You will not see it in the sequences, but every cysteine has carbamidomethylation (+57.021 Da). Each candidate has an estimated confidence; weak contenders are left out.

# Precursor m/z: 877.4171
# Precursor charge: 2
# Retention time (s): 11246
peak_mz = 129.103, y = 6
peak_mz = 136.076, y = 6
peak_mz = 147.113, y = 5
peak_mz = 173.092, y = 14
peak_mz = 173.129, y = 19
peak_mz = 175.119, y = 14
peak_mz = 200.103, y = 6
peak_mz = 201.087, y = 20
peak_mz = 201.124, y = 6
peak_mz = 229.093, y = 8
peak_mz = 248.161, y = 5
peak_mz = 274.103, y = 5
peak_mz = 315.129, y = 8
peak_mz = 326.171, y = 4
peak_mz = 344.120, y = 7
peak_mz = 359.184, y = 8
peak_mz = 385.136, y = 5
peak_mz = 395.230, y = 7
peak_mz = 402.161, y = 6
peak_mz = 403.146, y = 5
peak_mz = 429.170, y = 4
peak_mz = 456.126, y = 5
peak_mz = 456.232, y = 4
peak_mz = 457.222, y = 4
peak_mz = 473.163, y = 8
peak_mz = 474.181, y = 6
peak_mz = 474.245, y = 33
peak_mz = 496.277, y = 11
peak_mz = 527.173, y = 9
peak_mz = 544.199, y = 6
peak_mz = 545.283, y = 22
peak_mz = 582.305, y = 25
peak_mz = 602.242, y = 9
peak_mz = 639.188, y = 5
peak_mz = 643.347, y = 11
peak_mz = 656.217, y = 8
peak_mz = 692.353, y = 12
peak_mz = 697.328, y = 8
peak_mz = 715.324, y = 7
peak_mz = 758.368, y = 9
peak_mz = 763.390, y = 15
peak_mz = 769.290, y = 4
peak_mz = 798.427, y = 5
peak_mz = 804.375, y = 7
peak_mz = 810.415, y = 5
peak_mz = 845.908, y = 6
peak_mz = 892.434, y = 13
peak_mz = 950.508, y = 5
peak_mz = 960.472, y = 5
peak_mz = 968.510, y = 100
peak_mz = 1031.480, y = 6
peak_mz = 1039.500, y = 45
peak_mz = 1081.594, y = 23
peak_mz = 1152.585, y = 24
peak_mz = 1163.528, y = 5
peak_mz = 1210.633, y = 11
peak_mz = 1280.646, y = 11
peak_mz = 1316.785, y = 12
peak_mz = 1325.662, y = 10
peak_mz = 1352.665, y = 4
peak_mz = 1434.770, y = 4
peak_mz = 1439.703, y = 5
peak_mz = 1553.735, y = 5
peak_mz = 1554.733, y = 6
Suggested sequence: AENNDELPLDFTFTK (0.99)
Modified residues: none | Calculated mass: 1752.8206 Da | Precursor mass error: -0.6 ppm | Explained intensity: 44%
Peak annotations:
y1 +K 147.113
y2 +T 248.161
y3 +F 395.230
y4 +T 496.277
y5 +F 643.347
y6 +D 758.368
y8 +PL 968.510
y9 +L 1081.594
y10 +E 1210.633
y11 +D 1325.662
y12 +N 1439.703
y13 +N 1553.735
b2 +AE 201.087
b3 +N 315.129
b4 +N 429.170
b5 +D 544.199
y1-H2O 129.103
y8-H2O 950.508
b5-NH3 527.173
b6-NH3 656.217
b7-NH3 769.290
a2 173.092
int(PLD) 326.171
int(NND) 344.120
int(ENND) 473.163
y13 iso1 1554.733

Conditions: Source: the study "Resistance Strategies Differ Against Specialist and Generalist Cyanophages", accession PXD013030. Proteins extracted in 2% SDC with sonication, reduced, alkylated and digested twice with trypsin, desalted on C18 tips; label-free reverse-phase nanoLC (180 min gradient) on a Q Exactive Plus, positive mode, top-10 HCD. Sample conditions: organism: Synechococcus; treatment: cyanophage infection. The peptides result from digestion with trypsin. Fragmentation used: HCD.